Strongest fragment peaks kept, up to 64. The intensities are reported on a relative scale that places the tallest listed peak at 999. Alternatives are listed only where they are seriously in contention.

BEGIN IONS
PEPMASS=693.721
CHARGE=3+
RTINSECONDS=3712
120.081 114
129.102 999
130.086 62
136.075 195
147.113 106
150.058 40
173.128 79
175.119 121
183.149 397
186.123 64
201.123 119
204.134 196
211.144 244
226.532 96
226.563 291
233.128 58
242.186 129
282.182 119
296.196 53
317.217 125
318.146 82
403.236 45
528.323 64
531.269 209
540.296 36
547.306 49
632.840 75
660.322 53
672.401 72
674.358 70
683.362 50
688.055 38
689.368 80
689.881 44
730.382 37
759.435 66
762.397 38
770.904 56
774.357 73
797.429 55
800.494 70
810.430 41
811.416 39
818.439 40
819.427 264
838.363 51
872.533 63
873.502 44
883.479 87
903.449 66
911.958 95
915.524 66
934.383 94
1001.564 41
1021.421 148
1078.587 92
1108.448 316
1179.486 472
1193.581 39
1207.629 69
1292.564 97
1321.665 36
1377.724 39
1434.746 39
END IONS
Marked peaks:
y_1-H2O: 129.102
y_14^2: 819.427
y_2: 204.134
Imm-Y: 136.075
y_3: 317.217
b_2: 201.123
y_1: 147.113
y_9: 1078.587
y_15^2: 883.479
internal PYG: 318.146
y_12^2: 689.368
a_2: 173.128
y_6: 672.401
y_7: 800.494
y_10: 1207.629
b_7: 759.435
y_8: 915.524
y_2-H2O: 186.123
y_1-NH3: 130.086
y_13^2: 770.904
b_3-H2O: 296.196
y_14-H2O^2: 810.430
b_9: 1001.564
y_12: 1377.724
Match: LSLKPYGIEYDKNIQLGK
Probability correct: 50%
Close rivals: ISLKPYGIEYDKNIQLGK (50%)

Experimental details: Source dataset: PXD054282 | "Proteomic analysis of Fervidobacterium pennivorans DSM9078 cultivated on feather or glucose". Derived from Fervidobacterium pennivorans DSM 9078. Conditions of this sample: strain: DSM 9078; genome: CP003260. Protease for the digest: trypsin. Instrument | Orbitrap Exploris 480.